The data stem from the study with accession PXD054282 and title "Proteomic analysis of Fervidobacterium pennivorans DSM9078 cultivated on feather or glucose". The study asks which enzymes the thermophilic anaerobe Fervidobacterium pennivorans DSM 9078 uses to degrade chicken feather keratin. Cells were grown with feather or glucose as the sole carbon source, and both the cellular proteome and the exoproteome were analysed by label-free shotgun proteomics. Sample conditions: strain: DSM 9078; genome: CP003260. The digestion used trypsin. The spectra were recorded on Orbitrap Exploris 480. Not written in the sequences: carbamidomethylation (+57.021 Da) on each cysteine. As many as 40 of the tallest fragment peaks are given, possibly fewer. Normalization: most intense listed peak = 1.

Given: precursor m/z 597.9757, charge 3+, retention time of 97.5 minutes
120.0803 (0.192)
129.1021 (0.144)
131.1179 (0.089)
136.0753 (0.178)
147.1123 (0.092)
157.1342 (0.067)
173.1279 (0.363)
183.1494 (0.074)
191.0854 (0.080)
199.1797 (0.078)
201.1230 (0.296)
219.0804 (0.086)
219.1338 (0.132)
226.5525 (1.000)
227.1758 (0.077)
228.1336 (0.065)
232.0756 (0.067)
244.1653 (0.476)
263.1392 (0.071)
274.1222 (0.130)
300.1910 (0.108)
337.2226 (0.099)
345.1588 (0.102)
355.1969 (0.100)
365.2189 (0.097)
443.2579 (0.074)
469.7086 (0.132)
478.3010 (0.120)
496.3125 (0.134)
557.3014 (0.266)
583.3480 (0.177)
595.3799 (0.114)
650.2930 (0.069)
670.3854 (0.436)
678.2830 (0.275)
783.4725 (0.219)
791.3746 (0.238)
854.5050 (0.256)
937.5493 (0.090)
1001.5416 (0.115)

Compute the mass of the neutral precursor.
(m/z − 1.00728) × 3 = 1790.905 Da.

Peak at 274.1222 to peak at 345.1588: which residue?
A residue mass of 71.0371, that of alanine (A), matches the observed gap of 71.0366.

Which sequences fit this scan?
* ICAFEGIM(+15.99)ALLNAQPK: firm

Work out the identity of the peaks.
147.1123 = y1; 244.1653 = y2; 443.2579 = y4; 557.3014 = y5; 670.3854 = y6; 783.4725 = y7; 854.5050 = y8; 1001.5416 = y9; 274.1222 = b2; 345.1588 = b3; 678.2830 = b6; 791.3746 = b7; 129.1021 = y1-18; 355.1969 = y3-17; 937.5493 = y9-64; 650.2930 = a6; 191.0854 = int. M(+15.99)A-28; 199.1797 = int. LL-28; 219.0804 = int. M(+15.99)A; 227.1758 = int. LL; 228.1336 = int. LN; 232.0756 = int. CA; 120.0803 = immonium F

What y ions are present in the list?
y1, y2, y4, y5, y6, y7, y8 and y9.

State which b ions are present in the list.
b2, b3, b6 and b7.

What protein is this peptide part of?
M18 family aminopeptidase (Ferpe_0782, H9UBK6), residues 248 to 263.

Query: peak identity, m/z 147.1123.
m/z 147.1123 = y1; the last residue (K), charge 1+.